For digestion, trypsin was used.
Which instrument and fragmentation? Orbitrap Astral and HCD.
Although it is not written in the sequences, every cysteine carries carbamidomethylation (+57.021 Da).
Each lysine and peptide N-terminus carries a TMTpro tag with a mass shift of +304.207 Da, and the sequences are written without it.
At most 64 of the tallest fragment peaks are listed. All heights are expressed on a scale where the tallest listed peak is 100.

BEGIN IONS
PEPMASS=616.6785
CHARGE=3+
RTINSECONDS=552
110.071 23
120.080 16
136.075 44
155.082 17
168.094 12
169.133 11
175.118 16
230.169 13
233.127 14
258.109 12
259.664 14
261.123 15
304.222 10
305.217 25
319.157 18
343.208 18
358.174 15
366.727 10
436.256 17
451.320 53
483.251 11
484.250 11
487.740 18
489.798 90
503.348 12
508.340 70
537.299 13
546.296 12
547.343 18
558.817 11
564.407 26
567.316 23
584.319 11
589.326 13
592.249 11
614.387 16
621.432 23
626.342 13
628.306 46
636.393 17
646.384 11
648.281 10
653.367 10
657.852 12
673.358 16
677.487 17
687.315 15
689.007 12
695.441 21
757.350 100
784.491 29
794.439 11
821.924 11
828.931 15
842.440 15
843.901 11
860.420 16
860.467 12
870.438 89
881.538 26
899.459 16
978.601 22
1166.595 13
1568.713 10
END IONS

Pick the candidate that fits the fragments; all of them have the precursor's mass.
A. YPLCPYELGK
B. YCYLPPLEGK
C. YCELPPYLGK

Answer: C, YCELPPYLGK.

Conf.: 0.99
Peak assignments: imm(Y) (136.075) | internal PY-CO (233.127) | internal PY (261.123) | intact tag (305.217) | internal PPY (358.174) | y1 (451.320) | y6++ (489.798) | y2 (508.340) | y3 (621.432) | b2 (628.306) | b3 (757.350) | y4 (784.491) | a4 (842.440) | b4 (870.438) | y5 (881.538) | y6 (978.601)